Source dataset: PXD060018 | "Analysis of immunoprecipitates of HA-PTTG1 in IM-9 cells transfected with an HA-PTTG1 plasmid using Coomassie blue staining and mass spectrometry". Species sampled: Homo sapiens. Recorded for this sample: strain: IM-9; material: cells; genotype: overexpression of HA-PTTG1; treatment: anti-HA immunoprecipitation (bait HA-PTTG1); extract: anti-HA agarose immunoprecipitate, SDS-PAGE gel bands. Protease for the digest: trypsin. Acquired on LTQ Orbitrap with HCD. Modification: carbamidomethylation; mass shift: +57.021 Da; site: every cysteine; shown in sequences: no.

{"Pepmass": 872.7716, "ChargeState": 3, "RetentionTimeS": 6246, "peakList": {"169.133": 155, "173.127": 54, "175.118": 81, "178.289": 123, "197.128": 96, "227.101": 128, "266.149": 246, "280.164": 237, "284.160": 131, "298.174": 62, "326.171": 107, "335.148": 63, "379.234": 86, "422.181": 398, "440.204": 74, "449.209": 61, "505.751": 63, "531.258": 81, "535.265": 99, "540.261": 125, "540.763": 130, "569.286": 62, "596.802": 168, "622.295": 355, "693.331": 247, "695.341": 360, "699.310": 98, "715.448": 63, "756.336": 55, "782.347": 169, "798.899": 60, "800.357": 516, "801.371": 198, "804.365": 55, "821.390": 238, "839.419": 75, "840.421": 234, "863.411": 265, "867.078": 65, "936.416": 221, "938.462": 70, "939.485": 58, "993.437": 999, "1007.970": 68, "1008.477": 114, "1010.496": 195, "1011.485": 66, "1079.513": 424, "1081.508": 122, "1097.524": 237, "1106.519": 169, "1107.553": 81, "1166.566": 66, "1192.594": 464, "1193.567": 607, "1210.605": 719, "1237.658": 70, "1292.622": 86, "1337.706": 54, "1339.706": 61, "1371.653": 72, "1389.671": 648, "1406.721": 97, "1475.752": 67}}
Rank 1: (+42.01)-DVVMTQTPLSLPVSLGDQASISCR, probability 0.99
Theoretical neutral mass: 2615.2935 Da
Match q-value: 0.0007
Precursor neutral mass: 2615.293 Da
Peak assignments: [(175.118, "y1"), (335.148, "y2"), (422.181, "y3"), (535.265, "y4"), (622.295, "y5"), (693.331, "y6"), (821.390, "y7"), (936.416, "y8"), (993.437, "y9"), (1106.519, "y10"), (1292.622, "y12"), (1389.671, "y13"), (695.341, "y13^2"), (804.365, "y7-NH3"), (1371.653, "y13-H2O"), (1097.524, "b10-NH3"), (1210.605, "b11-NH3"), (1406.721, "b13-NH3"), (169.133, "int. PV-CO"), (197.128, "int. PV"), (266.149, "int. PVS-H2O"), (280.164, "int. PLS-H2O"), (284.160, "int. PVS"), (298.174, "int. PLS"), (569.286, "int. PVSLGD")]